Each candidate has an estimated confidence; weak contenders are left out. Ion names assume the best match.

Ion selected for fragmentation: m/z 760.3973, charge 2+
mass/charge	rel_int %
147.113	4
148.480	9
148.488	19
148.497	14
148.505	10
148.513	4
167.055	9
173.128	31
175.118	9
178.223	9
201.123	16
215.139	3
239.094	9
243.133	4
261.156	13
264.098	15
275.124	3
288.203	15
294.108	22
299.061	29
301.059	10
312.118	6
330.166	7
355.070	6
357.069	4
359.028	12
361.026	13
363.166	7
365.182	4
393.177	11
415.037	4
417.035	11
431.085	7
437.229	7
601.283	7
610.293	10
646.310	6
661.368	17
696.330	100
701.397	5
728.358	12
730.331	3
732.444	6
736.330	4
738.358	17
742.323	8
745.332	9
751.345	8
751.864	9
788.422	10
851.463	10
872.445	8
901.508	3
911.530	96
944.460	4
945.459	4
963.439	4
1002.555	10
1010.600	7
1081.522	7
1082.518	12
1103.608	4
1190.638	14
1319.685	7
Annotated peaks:
| m/z | ion |
|---|---|
| 173.13 | a2 |
| 201.12 | b2 |
| 1190.64 | y11 |
| 261.16 | y2 |
| 1002.56 | y9 |
| 788.42 | y7 |
| 601.28 | b6-H2O |
| 330.17 | b3 |
| 1319.69 | y12 |
| 1103.61 | y10 |
| 901.51 | y8 |
ID: SLESTTLQQSALKN, probability 85%
Modified residues: none; Formula: C63H110N18O25; Calculated monoisotopic mass: 1518.7890 Da; Precursor mass error: -5.9 ppm; Matched intensity: 16%; Backbone bonds with an ion: 7 of 13; From protein: Probable helicase senataxin (Setx, A2AKX3); Species: Mus musculus; Precursor neutral mass: 1518.780 Da; Residues whose order the peaks leave open: S1-L2, Q8-L12, K13-N14

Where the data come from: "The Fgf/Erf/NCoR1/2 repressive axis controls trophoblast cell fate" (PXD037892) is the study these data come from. The sample is from Mus musculus. The sample: strain: TSGFP trophoblast stem cell line; material: trophoblast stem cells; genotype: Tbl1x-3xFlag overexpression; treatment: PD0325901; dose: 3 µM; extract: anti-FLAG co-immunoprecipitation of nuclear extract, on-bead digest; method: Orbitrap Fusion Lumos. The digest was prepared with trypsin. The fragmentation method was HCD.